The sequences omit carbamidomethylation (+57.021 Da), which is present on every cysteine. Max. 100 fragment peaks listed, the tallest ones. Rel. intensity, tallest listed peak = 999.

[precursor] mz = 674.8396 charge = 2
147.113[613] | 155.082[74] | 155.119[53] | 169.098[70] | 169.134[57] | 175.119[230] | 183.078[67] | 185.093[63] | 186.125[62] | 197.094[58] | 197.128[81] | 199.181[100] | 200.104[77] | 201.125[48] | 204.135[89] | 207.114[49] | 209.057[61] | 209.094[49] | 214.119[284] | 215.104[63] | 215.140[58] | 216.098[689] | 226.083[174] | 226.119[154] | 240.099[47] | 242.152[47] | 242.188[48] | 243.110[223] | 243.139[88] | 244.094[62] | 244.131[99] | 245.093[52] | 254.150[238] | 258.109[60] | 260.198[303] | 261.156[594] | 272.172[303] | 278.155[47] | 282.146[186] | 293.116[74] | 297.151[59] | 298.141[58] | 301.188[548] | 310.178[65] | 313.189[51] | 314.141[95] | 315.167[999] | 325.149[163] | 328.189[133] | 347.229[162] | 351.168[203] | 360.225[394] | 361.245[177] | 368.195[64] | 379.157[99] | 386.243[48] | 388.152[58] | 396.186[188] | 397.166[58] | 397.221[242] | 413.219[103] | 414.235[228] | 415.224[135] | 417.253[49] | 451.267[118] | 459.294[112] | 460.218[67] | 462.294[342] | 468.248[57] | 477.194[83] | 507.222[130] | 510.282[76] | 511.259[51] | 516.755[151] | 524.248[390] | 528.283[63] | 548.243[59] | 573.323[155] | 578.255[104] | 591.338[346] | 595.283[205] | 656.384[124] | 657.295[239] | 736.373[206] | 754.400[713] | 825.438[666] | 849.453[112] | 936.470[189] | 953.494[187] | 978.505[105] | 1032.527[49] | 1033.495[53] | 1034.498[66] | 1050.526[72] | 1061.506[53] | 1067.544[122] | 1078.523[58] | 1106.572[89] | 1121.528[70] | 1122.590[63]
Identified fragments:
* 147.113 = y1
* 260.198 = y2
* 361.245 = y3
* 462.294 = y4
* 591.338 = y5
* 754.400 = y6
* 825.438 = y7
* 413.219 = y7^2+
* 953.494 = y8
* 1067.544 = y9
* 183.078 = b2
* 282.146 = b3
* 396.186 = b4
* 524.248 = b5
* 595.283 = b6
* 242.188 = y2-H2O
* 573.323 = y5-H2O
* 936.470 = y8-NH3
* 468.248 = y8-H2O^2+
* 1050.526 = y9-NH3
* 379.157 = b4-NH3
* 507.222 = b5-NH3
* 578.255 = b6-NH3
* 155.082 = a2
* 254.150 = a3
* 368.195 = a4
Proposed sequence: (pyro)-QAVNQAYETTLK
Estimated confidence: 0.99
Formula: C59H93N15O21
Mass error: -1.8 ppm
Bonds covered: 10 of 11
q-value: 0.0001
Measured neutral mass: 1347.665 Da
Residues whose order the peaks leave open: Q1-A2

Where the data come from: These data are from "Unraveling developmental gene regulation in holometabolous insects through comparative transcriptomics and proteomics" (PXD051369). The sample analysed here came from Bombyx mori. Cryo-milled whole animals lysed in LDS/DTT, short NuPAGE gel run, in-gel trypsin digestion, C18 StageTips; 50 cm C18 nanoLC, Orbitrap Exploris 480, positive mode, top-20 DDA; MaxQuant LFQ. The sample: material: whole animal; time: egg, freshly laid (white); stage: egg. The proteins had been digested by trypsin. Fragmentation was carried out by HCD, with Orbitrap Exploris 480 as the instrument.